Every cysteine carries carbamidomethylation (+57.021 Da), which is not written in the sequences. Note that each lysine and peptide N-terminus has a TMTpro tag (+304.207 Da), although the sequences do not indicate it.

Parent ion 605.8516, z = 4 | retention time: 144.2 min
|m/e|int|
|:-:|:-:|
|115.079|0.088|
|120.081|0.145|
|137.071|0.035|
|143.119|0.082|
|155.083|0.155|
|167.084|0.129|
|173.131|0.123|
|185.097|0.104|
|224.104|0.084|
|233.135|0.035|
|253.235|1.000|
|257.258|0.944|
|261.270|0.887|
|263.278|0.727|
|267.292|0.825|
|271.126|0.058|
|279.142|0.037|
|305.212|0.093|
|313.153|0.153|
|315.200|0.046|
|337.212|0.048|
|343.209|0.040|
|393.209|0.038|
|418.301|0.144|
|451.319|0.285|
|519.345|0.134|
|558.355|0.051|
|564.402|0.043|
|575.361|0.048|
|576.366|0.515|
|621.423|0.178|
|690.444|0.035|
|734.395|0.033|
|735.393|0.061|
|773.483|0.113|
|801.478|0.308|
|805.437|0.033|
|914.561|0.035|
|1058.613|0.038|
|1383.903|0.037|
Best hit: LTGPQISGPSLESDLGLK - 0.99
PTMs: only the fixed ones
Molecular formula: C95[13C]14H184N22[15N]4O34
Error: -1.9 ppm
Bond coverage: 9 of 17
Order not fixed by the main ion series: P4-Q5, S7-G8, P9-L15
Fragment ions:
mz,ion
451.32,y1 +K
564.40,y2 +L
621.42,y3 +G
418.30,b1 +L
519.35,b2 +T
576.37,b3 +G
801.48,b5 +PQ
914.56,b6 +I
1058.61,b8 +SG
558.36,b3-H2O
773.48,a5
305.21,cleaved tag

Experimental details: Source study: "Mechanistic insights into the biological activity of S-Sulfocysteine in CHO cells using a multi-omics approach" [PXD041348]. Species of origin: Cricetulus griseus. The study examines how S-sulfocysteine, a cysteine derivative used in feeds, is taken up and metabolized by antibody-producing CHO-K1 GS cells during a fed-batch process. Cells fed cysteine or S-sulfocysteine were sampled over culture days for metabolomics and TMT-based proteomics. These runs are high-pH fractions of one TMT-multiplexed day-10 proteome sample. Conditions of this sample: run type: fraction series; strain: CHO-K1 GS; material: cells; extract: tryptic peptides, high pH reversed-phase fraction; fraction: fraction 3. Protease: trypsin. Instrument = timsTOF Pro.